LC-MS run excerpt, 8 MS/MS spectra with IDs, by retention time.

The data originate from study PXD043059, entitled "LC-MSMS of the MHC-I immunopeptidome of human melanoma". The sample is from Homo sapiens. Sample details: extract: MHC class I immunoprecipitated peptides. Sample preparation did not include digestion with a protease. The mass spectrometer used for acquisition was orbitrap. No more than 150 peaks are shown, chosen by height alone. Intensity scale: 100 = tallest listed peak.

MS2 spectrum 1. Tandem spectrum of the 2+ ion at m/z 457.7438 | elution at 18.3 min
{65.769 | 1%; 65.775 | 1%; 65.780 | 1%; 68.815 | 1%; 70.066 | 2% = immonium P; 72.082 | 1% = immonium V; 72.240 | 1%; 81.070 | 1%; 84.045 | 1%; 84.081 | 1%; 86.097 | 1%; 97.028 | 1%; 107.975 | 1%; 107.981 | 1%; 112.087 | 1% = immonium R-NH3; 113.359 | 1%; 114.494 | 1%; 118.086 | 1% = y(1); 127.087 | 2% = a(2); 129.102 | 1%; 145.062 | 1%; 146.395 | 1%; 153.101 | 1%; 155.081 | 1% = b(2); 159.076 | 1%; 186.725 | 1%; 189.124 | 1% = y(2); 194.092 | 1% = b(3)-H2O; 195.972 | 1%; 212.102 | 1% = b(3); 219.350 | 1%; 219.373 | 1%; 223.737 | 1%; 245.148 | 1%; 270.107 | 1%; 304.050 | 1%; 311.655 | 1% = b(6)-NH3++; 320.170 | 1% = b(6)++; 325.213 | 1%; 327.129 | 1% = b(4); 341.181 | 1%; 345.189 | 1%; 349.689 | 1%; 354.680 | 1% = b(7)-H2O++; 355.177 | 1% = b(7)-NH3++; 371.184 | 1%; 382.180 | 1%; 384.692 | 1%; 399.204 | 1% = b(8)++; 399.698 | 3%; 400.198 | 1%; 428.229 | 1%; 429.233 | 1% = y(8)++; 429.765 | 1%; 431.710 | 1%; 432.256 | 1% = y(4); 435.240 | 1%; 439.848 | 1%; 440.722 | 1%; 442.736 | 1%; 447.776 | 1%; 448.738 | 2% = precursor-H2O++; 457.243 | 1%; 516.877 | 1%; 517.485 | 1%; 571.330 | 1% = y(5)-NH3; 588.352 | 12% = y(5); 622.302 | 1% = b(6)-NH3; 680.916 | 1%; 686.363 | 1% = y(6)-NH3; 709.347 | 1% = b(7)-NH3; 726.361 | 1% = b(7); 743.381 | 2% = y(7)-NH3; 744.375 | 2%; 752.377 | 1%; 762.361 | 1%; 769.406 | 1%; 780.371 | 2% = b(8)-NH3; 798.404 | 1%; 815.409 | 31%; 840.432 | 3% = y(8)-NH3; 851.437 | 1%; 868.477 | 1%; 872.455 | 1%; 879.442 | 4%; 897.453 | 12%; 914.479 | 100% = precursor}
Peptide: GPGDRRSAV, probability 0.90
PTMs: none | Share of listed intensity explained: 67% | Cleavages seen: 8 of 8 | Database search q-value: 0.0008

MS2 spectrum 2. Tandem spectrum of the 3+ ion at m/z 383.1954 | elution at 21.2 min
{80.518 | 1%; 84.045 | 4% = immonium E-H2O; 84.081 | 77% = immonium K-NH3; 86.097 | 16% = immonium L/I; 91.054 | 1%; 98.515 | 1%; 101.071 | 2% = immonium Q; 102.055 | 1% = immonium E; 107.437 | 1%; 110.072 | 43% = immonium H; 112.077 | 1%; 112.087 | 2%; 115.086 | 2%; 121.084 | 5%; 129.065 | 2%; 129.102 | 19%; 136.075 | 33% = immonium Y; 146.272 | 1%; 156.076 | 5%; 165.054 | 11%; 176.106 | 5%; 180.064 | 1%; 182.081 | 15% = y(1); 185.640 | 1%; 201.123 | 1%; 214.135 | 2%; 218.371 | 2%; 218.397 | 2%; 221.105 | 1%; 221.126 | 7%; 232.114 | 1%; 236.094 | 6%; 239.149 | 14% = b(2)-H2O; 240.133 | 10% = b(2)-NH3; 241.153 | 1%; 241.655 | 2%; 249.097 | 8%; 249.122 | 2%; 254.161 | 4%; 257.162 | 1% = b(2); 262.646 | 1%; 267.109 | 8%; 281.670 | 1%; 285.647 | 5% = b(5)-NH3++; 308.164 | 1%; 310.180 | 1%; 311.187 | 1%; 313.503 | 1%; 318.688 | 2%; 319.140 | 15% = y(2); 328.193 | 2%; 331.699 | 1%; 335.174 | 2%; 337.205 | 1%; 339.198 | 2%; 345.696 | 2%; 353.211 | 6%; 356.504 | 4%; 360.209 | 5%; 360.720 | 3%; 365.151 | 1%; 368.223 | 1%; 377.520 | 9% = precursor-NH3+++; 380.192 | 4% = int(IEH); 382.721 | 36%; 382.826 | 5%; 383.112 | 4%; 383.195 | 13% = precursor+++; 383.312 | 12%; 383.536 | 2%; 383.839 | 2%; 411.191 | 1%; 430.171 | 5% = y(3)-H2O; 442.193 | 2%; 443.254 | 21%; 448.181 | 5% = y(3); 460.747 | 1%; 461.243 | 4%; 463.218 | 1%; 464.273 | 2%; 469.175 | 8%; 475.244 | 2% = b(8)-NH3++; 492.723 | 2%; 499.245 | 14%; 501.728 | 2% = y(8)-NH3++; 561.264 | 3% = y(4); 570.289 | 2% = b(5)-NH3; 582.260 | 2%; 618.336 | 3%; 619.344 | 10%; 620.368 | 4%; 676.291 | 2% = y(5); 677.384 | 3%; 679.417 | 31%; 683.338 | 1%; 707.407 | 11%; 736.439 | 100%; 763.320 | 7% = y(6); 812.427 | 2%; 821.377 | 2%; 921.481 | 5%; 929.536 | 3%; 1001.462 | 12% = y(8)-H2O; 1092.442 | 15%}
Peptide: KQKSDIEHY, probability 0.99
PTMs: none | Share of listed intensity explained: 40% | Cleavages seen: 7 of 8 | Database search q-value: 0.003

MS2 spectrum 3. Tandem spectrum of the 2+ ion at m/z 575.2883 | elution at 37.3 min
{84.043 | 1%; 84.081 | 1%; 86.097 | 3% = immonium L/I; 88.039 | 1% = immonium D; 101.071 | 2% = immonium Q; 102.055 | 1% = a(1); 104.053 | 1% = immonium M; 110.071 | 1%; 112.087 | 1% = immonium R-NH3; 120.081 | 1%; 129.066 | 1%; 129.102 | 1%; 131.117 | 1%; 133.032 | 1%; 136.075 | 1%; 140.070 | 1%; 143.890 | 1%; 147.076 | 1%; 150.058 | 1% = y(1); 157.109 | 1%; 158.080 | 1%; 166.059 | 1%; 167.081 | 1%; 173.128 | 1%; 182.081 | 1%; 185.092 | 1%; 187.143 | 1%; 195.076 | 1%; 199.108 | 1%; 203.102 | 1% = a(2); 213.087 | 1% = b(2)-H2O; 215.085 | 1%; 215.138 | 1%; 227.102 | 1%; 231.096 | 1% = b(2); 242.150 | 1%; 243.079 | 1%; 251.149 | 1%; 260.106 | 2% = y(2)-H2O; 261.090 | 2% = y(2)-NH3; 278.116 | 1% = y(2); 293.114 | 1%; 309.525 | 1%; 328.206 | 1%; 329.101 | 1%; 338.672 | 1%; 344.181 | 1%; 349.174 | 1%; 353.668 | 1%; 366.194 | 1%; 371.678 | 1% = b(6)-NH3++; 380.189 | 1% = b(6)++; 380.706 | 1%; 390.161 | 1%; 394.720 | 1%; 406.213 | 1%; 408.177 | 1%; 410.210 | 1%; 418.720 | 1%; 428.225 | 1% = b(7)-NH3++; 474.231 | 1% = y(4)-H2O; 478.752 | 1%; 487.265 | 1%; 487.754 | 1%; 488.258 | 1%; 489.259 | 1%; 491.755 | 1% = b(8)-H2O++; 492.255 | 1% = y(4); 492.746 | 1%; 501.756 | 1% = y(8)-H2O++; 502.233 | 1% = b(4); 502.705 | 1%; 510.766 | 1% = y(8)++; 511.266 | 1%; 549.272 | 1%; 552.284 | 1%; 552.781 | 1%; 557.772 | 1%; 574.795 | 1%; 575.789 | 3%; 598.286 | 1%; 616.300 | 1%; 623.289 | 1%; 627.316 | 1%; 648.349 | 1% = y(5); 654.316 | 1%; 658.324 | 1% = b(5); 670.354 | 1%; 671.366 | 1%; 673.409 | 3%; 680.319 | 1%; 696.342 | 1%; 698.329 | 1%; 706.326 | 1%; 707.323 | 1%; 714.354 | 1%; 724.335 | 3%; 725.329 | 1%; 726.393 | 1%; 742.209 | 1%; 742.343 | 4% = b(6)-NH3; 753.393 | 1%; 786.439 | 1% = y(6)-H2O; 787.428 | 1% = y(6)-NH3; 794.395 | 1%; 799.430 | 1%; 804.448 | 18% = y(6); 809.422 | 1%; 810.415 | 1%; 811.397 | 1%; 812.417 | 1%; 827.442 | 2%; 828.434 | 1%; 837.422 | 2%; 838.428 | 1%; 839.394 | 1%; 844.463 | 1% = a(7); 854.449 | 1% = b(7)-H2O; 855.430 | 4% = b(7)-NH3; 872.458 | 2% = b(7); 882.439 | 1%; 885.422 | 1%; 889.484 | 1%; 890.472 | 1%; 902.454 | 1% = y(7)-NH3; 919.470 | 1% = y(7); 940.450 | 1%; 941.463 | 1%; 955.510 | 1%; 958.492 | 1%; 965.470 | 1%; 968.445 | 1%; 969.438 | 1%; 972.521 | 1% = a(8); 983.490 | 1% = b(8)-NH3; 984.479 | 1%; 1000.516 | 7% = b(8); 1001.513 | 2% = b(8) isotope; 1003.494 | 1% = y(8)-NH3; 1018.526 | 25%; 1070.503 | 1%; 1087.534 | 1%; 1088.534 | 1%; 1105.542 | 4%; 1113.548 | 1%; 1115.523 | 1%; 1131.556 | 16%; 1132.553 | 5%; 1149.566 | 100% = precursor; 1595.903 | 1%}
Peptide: ETDRRTLQM, probability 0.90
PTMs: none | Share of listed intensity explained: 62% | Cleavages seen: 8 of 8 | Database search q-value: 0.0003

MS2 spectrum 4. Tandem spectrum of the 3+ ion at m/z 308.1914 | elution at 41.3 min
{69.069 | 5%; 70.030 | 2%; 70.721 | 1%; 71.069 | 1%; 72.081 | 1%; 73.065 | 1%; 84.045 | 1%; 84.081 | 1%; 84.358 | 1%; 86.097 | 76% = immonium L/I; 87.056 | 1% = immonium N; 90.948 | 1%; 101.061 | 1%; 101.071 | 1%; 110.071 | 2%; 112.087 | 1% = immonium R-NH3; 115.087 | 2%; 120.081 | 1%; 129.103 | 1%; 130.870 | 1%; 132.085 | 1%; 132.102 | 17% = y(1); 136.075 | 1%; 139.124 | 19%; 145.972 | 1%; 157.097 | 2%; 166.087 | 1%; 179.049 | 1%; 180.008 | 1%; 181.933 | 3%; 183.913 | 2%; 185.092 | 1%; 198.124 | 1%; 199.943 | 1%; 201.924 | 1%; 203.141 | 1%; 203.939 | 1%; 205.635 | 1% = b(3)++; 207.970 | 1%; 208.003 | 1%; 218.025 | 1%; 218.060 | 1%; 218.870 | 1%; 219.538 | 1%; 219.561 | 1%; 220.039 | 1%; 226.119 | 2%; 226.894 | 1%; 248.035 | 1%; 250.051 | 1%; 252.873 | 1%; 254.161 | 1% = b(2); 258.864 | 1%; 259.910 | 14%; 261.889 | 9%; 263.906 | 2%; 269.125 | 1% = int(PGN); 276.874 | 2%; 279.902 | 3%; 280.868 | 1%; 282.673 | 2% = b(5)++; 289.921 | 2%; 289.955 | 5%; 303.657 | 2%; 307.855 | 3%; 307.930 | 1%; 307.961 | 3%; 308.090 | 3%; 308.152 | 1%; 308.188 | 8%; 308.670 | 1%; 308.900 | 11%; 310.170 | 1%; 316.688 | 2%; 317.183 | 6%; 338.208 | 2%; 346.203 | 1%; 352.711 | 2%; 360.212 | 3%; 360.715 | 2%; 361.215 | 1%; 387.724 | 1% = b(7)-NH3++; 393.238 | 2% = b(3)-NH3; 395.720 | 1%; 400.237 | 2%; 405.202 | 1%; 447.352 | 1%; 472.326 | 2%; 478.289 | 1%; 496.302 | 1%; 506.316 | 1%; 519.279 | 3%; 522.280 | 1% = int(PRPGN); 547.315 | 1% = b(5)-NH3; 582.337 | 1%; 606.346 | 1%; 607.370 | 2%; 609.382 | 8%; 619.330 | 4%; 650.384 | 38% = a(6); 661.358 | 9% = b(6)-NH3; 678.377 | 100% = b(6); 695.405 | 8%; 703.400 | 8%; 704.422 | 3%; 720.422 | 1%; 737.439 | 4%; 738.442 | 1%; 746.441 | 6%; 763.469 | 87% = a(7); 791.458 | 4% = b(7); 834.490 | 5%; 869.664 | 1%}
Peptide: RPRPGNIL, probability 0.95
PTMs: none | Share of listed intensity explained: 61% | Cleavages seen: 5 of 7 | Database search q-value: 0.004

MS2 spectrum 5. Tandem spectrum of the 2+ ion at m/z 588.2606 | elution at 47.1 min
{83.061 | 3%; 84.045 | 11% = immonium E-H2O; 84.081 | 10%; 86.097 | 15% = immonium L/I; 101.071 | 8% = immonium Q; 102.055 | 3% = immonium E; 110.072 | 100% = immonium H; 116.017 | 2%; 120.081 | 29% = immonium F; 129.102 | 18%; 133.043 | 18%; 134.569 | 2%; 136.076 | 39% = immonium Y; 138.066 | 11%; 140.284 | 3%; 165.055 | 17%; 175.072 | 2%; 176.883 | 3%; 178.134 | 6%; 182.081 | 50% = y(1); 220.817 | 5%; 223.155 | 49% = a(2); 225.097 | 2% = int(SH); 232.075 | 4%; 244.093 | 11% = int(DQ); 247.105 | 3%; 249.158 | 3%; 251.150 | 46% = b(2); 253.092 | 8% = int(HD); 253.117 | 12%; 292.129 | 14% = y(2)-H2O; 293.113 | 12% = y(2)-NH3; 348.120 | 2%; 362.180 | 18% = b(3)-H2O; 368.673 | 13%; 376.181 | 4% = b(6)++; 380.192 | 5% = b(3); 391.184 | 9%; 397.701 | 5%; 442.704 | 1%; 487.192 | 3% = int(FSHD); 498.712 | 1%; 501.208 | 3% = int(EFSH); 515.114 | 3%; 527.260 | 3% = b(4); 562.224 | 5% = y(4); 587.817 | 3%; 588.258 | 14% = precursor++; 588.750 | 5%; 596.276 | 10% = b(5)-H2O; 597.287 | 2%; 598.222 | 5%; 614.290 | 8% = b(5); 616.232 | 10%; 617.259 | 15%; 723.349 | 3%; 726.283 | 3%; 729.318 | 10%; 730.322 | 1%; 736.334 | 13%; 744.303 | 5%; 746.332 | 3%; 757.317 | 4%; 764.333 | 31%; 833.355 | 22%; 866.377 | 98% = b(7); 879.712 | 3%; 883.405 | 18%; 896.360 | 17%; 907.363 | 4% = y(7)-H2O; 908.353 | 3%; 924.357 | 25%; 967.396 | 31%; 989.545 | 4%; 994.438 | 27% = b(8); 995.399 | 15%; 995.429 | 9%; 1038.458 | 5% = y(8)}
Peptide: HLEFSHDQY, probability 0.99
PTMs: none | Share of listed intensity explained: 59% | Cleavages seen: 8 of 8 | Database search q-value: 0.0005

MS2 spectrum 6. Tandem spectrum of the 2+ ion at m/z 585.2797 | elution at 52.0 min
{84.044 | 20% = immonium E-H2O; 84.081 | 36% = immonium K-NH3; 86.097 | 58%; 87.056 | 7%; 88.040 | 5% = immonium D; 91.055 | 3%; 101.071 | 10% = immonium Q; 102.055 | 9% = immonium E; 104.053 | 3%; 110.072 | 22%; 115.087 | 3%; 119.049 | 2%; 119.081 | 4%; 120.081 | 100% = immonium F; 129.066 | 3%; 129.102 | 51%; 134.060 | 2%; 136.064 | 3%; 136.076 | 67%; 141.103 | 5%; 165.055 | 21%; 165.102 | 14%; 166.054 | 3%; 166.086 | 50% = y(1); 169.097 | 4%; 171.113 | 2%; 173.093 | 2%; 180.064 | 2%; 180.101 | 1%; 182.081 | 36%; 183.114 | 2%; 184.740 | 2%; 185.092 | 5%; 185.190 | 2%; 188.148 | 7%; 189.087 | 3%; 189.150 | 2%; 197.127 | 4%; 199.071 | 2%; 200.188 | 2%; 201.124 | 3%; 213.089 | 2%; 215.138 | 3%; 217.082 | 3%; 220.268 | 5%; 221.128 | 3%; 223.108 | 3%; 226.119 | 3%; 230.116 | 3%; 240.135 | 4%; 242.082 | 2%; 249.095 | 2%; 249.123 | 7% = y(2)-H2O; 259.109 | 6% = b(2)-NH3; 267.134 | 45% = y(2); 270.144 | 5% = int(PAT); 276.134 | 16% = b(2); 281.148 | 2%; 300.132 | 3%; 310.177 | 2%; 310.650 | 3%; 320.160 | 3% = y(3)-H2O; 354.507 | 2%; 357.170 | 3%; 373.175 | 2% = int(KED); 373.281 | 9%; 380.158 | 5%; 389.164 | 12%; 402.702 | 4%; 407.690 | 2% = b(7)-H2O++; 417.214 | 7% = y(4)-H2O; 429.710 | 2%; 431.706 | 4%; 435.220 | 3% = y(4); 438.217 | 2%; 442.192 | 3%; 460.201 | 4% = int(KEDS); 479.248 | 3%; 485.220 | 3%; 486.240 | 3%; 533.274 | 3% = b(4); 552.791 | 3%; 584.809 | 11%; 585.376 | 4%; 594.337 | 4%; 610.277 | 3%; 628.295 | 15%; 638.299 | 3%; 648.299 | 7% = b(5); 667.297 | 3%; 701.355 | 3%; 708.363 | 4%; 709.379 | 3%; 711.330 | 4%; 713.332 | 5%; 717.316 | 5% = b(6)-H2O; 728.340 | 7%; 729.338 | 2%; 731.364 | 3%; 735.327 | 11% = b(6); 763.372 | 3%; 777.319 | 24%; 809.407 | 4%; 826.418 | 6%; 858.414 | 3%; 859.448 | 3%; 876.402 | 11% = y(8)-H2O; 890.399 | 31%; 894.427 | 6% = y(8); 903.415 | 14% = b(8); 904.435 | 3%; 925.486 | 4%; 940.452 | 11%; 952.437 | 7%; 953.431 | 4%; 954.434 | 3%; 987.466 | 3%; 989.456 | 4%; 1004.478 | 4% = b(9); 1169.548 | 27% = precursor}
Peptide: FQKEDSPATF, probability 0.99
PTMs: none | Share of listed intensity explained: 40% | Cleavages seen: 6 of 9 | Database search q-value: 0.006

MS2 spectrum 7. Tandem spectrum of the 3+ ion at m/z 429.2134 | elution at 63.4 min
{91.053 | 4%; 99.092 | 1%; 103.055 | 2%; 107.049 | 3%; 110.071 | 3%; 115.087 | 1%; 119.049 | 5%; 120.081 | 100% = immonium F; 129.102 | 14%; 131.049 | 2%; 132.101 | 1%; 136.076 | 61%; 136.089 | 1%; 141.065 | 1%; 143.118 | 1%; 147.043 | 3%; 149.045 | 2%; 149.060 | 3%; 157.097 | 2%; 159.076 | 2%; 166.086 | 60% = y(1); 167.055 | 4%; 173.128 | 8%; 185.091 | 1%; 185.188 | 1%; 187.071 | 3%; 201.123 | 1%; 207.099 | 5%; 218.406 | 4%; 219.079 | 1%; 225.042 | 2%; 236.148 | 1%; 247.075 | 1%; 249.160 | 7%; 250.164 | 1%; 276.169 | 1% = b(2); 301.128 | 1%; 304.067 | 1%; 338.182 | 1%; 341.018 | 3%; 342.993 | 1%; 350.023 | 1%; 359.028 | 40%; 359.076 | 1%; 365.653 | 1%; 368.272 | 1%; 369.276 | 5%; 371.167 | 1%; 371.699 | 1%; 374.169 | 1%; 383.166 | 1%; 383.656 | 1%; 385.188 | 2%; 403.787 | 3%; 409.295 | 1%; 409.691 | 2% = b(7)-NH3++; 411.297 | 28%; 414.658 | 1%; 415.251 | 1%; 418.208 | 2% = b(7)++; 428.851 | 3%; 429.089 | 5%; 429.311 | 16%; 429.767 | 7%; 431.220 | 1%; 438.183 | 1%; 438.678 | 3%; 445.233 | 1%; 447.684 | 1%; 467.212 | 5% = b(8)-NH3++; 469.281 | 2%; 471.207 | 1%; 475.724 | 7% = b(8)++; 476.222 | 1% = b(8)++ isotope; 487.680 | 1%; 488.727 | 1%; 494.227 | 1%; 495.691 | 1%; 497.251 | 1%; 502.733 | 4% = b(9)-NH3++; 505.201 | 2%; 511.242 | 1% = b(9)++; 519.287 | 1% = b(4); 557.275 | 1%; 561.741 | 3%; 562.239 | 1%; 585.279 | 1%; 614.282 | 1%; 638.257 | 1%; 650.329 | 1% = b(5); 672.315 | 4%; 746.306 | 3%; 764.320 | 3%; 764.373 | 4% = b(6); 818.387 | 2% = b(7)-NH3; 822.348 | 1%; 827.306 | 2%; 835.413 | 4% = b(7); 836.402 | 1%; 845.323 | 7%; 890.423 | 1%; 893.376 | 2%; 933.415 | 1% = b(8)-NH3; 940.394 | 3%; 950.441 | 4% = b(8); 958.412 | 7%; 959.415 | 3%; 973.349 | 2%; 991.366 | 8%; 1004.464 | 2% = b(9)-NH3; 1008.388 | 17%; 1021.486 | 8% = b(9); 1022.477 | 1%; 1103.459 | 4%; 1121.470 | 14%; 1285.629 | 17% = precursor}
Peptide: KFKDMNADAVF, probability 0.99
PTMs: none | Share of listed intensity explained: 37% | Cleavages seen: 8 of 10 | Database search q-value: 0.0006

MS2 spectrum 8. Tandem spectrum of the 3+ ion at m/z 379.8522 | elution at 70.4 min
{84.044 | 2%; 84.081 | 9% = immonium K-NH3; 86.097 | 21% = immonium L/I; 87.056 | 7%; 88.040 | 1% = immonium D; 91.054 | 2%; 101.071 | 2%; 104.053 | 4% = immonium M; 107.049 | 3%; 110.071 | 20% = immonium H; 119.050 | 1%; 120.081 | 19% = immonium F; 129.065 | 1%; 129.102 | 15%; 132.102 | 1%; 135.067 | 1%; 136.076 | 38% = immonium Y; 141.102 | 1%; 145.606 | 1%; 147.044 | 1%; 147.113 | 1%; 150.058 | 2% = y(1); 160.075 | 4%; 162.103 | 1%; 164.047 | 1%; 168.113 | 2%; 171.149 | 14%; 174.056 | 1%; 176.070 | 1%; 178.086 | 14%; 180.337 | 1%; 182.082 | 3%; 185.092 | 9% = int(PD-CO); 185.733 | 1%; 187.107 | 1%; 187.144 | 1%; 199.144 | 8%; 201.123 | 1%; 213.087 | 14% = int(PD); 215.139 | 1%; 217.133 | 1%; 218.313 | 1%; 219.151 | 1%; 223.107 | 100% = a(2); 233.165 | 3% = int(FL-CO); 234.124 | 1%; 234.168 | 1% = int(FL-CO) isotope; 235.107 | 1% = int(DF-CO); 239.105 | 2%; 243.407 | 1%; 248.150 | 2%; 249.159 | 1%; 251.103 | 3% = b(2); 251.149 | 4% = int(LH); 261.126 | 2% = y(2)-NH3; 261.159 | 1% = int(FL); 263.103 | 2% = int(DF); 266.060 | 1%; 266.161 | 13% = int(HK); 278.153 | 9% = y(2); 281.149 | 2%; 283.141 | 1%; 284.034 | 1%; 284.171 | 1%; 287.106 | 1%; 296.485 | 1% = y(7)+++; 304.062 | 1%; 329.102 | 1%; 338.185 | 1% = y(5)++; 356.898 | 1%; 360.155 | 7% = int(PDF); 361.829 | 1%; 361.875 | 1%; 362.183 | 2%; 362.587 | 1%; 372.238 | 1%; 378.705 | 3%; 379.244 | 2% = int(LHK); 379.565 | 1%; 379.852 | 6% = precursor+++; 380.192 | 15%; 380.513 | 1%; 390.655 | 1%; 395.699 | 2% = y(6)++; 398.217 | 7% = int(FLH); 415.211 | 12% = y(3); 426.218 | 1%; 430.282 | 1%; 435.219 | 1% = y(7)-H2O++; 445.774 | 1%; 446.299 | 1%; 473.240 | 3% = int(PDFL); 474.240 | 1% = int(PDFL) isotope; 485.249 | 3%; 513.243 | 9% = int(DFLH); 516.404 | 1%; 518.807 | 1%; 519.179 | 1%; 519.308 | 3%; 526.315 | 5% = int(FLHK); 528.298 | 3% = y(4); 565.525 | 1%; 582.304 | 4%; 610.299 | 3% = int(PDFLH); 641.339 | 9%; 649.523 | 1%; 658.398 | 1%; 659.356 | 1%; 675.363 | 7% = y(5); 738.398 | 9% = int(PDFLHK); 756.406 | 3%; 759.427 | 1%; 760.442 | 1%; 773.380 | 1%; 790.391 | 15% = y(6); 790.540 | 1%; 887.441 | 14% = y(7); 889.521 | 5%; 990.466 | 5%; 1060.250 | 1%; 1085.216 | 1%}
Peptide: SYPDFLHKM, probability 0.99
PTMs: none | Share of listed intensity explained: 68% | Cleavages seen: 7 of 8 | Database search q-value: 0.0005